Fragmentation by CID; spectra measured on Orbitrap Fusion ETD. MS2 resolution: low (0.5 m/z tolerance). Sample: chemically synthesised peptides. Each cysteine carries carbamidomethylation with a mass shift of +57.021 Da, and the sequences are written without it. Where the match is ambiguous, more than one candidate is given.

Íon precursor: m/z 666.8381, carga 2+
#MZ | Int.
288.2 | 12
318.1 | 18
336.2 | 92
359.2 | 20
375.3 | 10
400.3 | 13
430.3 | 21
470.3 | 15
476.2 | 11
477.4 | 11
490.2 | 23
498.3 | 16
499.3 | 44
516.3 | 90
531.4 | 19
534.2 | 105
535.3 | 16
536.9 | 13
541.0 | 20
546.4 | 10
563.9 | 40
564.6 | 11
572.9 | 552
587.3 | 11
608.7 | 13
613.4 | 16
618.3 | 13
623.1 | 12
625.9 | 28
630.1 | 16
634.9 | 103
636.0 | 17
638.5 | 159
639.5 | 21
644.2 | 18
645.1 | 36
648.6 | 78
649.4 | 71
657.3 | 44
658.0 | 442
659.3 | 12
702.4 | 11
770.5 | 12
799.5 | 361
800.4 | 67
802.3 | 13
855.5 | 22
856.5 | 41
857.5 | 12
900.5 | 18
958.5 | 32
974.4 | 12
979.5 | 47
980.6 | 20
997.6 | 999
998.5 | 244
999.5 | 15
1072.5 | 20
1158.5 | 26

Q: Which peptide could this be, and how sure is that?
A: STM[Oxidation]PTPGNTAALR
Assignment confidence: 99%

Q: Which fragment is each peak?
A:
* 336.2 = b3
* 359.2 = y3
* 430.3 = y4
* 490.2 = y10-H2O²⁺
* 499.3 = y10²⁺
* 516.3 = b5-H2O
* 534.2 = b5
* 535.3 = b5 M+1
* 563.9 = y11-H2O²⁺
* 572.9 = y11²⁺
* 658.0 = p-H2O²⁺
* 799.5 = y8
* 800.4 = y8 M+1
* 979.5 = y10-H2O
* 997.6 = y10
* 998.5 = y10 M+1
* 1158.5 = b12

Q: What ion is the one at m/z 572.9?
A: The identity of the m/z 572.9 peak is y11²⁺: the last 11 residues (MPTPGNTAALR), charge 2+.

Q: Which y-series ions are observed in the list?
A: y3, y4, y8, y10 and y11.

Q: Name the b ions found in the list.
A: b3, b5 and b12.